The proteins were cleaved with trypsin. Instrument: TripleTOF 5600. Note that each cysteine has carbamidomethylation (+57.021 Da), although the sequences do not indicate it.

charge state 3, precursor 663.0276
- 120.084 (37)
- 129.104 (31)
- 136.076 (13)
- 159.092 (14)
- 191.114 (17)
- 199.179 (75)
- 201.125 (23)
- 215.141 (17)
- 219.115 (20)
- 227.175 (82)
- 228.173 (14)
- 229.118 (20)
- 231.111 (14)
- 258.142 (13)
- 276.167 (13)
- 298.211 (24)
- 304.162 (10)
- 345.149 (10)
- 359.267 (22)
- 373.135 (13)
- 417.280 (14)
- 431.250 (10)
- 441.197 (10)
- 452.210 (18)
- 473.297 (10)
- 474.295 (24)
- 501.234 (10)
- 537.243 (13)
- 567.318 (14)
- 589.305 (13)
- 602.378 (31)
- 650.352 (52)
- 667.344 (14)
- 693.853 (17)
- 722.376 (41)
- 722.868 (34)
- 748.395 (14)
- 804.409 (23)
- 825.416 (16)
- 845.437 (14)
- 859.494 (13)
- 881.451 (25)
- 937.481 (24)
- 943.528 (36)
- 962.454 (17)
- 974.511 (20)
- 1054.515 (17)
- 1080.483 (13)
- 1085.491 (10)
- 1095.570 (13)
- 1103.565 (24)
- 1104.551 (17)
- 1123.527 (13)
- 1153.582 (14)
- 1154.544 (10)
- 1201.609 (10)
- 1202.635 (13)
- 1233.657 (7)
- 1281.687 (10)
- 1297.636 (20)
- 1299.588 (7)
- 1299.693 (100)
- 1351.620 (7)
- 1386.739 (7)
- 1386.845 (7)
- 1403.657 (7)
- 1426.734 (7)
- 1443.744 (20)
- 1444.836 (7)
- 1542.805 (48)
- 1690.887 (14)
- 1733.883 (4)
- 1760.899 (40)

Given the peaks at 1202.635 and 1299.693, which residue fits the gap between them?
The peaks are 97.058 apart, matching proline (P) with residue mass 97.053.

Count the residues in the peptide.
It has 18 residues.

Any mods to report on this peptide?
Modifications to report: none.

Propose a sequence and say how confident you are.
IIAFVGSPVEDQEKDLVK (0.99)

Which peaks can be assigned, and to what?
120.084	immonium F
129.104	y1-H2O
199.179	a2
201.125	int VE-CO
219.115	int AF
227.175	b2
228.173	y2-H2O
229.118	int VE
298.211	b3
359.267	y3
373.135	int EDQ
441.197	int PVED
474.295	y4
501.234	int DQEK
602.378	y5
650.352	y11²⁺
693.853	y12²⁺
722.376	y13²⁺
748.395	b14-H2O²⁺
845.437	y15²⁺
859.494	y7
937.481	y17²⁺
974.511	y8
1103.565	y9
1202.635	y10
1281.687	y11-H2O
1299.693	y11
1426.734	y13-NH3
1443.744	y13
1542.805	y14
1760.899	y16